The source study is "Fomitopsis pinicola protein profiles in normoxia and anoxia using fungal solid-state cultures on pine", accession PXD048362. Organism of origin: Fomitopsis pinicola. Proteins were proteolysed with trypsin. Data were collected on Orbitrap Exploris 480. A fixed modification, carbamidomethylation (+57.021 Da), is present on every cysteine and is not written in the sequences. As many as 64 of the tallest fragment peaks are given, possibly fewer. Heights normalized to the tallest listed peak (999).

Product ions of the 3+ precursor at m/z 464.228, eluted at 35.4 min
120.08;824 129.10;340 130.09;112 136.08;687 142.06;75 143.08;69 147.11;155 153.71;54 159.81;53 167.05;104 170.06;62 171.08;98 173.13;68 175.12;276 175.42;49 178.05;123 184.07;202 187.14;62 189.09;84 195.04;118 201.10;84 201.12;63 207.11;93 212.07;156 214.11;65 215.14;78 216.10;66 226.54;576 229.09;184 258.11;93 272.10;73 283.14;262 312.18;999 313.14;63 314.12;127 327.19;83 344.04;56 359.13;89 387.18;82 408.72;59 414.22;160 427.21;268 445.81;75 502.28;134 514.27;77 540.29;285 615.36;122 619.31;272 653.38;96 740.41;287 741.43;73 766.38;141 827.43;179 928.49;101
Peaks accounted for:
175.12,y1 +R
312.18,y2 +H
427.21,y3 +D
214.11,y3++
540.29,y4 +I
653.38,y5 +L
327.19,y5++
740.41,y6 +S
827.43,y7 +S
414.22,y7++
928.49,y8 +T
229.09,b2 +NN
212.07,b2-NH3
359.13,b3-NH3
201.10,a2
171.08,int. ST-H2O
173.13,int. SL-CO
189.09,int. ST
201.12,int. SL
120.08,imm. F
Assignment: NNFSTSSLIDHR (very high, 99%)
Modified residues: none; Chemical formula: C58H91N19O21; Matched intensity: 48%; Cleavages seen: 9 of 11; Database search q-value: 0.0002; Measured neutral mass: 1389.662 Da